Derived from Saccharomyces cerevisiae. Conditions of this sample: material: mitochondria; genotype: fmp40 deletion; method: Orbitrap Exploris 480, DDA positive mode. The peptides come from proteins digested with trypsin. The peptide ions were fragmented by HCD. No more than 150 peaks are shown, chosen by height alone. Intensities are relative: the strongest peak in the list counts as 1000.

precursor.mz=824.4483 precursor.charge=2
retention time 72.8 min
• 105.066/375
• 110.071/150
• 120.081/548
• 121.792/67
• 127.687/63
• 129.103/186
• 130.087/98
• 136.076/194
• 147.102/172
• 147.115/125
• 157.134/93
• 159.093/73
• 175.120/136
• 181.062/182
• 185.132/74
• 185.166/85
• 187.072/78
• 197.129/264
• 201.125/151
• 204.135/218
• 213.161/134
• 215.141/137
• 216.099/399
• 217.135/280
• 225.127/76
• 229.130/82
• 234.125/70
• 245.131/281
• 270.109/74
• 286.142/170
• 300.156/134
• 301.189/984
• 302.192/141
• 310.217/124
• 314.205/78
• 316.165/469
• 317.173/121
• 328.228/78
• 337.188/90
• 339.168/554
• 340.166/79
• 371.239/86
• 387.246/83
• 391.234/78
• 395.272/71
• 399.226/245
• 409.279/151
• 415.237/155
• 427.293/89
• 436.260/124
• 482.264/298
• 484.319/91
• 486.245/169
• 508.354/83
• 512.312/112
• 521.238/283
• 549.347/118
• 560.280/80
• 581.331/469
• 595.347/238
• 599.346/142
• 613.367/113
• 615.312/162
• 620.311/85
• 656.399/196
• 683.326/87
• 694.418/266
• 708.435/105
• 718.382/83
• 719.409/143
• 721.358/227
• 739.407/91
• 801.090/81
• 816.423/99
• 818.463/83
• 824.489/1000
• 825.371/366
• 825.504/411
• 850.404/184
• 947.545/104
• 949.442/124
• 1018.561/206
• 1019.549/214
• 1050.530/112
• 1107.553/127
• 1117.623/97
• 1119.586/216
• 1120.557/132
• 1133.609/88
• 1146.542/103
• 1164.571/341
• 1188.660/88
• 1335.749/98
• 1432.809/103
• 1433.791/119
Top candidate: SQPFAVAEVFTGIPGK
Match confidence: 99%
Modified residues: none; Backbone bonds with an ion: 10 of 15; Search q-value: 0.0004; Protein match: ATP synthase subunit beta, mitochondrial (ATP2, P00830); Species: Saccharomyces cerevisiae; Termini: one end was not made by the enzyme; Order taken from the database: S1-Q2, A7-E8, F10-I13
Assignments: 301.189 = y3 | 120.081 = imm(F) | 316.165 = int PFA | 216.099 = b2 | 399.226 = int VAEV | 204.135 = y2 | 1018.561 = y10 | 129.103 = y1-18 | 615.312 = int PFAVAE | 415.237 = int PFAV | 719.409 = y7 | 302.192 = y3+i | 300.156 = int VAE | 147.115 = y1 | 1432.809 = y14 | 130.087 = y1-17 | 1335.749 = y13 | 1117.623 = y11 | 1188.660 = y12 | 818.463 = y8